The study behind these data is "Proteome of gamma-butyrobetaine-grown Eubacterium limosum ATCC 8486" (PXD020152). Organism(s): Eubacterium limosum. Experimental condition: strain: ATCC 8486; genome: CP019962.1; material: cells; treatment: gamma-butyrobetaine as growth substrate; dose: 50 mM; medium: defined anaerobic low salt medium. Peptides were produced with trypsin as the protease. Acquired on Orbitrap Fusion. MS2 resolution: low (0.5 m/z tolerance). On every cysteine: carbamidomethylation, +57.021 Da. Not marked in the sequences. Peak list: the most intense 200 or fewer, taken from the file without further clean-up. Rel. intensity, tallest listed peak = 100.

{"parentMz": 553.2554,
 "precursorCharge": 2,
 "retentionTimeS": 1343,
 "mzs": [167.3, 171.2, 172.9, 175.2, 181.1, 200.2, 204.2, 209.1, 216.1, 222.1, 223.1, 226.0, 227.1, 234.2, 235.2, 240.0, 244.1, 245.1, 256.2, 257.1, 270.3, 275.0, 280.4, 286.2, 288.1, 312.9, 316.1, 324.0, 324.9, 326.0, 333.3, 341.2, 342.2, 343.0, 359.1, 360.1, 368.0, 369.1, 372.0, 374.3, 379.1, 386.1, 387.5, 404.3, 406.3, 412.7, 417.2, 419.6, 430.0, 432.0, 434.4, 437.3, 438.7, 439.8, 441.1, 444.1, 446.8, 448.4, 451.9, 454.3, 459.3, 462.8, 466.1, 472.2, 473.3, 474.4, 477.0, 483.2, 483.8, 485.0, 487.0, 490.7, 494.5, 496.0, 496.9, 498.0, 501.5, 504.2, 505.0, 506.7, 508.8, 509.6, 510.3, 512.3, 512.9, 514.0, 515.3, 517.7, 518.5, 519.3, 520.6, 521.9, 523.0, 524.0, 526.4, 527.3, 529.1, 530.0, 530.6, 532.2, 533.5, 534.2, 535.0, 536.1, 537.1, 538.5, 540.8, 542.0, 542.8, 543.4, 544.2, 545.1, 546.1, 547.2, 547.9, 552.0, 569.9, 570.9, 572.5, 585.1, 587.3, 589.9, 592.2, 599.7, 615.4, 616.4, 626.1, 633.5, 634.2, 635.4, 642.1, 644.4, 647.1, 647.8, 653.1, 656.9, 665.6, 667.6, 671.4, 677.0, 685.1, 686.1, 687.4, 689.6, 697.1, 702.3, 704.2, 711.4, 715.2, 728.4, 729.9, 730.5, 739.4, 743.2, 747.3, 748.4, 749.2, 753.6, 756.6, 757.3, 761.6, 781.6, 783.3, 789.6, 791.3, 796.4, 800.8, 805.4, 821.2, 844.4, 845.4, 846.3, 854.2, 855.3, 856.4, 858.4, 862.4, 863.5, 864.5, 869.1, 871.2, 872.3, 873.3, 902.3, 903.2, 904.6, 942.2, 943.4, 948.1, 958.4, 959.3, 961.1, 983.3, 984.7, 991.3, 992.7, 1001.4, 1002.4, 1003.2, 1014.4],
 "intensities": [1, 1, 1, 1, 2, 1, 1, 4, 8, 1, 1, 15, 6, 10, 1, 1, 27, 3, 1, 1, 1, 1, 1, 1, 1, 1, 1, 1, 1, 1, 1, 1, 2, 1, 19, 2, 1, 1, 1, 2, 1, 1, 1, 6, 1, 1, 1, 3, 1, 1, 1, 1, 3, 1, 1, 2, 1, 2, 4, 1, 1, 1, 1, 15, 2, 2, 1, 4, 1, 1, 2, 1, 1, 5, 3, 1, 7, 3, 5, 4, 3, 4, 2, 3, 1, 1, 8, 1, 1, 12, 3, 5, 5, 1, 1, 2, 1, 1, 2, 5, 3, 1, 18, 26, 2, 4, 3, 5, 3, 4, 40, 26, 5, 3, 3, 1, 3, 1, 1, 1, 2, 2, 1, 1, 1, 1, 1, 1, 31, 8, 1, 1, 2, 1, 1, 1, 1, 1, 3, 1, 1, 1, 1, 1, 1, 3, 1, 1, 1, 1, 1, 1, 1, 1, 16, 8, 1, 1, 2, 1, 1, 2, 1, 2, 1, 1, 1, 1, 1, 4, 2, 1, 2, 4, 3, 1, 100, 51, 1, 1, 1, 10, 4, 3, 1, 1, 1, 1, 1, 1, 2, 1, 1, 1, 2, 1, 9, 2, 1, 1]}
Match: NEDLDDAVSK - secure
Mods: none | Molecular formula: C44H72N12O21 | Mass error: +2.5 ppm | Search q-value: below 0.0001
Assignments: 226.0 = b2-H2O, 234.2 = y2, 244.1 = b2, 359.1 = b3, 360.1 = b3 iso1, 404.3 = y4, 472.2 = b4, 473.3 = b4 iso1, 519.3 = y5, 544.2 = precursor-H2O²⁺, 587.3 = b5, 634.2 = y6, 635.4 = y6 iso1, 702.3 = b6, 747.3 = y7, 748.4 = y7 iso1, 855.3 = b8-NH3, 856.4 = b8-NH3 iso1, 862.4 = y8, 863.5 = y8 iso1, 872.3 = b8, 873.3 = b8 iso1, 959.3 = b9